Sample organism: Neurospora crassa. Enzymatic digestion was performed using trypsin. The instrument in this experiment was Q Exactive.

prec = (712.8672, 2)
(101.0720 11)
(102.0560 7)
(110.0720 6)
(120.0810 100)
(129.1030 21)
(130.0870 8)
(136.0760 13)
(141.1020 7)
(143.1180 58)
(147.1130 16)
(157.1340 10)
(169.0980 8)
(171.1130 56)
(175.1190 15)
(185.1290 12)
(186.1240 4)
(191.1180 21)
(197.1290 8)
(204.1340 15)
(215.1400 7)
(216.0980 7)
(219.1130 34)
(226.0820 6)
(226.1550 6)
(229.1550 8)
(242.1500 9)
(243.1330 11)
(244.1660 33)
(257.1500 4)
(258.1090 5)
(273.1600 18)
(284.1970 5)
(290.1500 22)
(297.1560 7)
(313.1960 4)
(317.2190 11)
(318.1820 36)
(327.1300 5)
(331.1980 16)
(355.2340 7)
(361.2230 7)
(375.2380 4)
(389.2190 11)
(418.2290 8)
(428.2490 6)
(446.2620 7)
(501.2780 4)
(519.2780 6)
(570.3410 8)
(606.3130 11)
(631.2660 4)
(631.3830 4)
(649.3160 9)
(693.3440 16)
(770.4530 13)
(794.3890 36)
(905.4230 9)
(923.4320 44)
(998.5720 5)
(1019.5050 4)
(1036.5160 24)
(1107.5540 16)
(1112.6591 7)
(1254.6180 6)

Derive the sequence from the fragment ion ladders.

Precursor m/z 712.8672 at 2+ works out to 1423.720 Da neutral mass.

The y ladder begins at 19.018 (water plus a proton) and is read from the C-terminus:
y1 147.1130: +128.0952 = K
y2 244.1660: +97.0530 = P
y3 331.1980: +87.0320 = S
y4 418.2290: +87.0310 = S
y5 519.2780: +101.0490 = T
y6 606.3130: +87.0350 = S
y7 693.3440: +87.0310 = S
y8 794.3890: +101.0450 = T
y9 923.4320: +129.0430 = E
y10 1036.5160: +113.0840 = L/I
y11 1107.5540: +71.0380 = A
y12 1254.6180: +147.0640 = F
Taking the last y ion from MH+ leaves 170.11 = maybe A + V, or G + L/I; order not shown

b ladder (N-terminus first), start = proton (1.007):
b2 171.1130: +170.1057 = maybe A + V, or G + L/I; order not shown
b3 318.1820: +147.0690 = F
b4 389.2190: +71.0370 = A

Result: <gap 170.1057>FALETSSTSSPK, incomplete where a mass is shown. I and L are not distinguished.

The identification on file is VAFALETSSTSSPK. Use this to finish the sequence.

The gap of 170.1057 is VA, calculated 170.106.
Total: 1423.719 Da calculated, 1423.720 Da from the precursor.

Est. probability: 0.99
Annotated peaks: 147.1130 = y1, 244.1660 = y2, 331.1980 = y3, 418.2290 = y4, 519.2780 = y5, 606.3130 = y6, 693.3440 = y7, 794.3890 = y8, 923.4320 = y9, 1036.5160 = y10, 1107.5540 = y11, 1254.6180 = y12, 171.1130 = b2, 318.1820 = b3, 389.2190 = b4, 129.1030 = y1-H2O, 130.0870 = y1-NH3, 226.1550 = y2-H2O, 905.4230 = y9-H2O, 143.1180 = a2, 361.2230 = a4, 157.1340 = int AL-CO, 185.1290 = int AL, 191.1180 = int AF-CO, 215.1400 = int LE-CO, 219.1130 = int AF, 243.1330 = int LE, 290.1500 = int AFA, 102.0560 = Imm-E, 120.0810 = Imm-F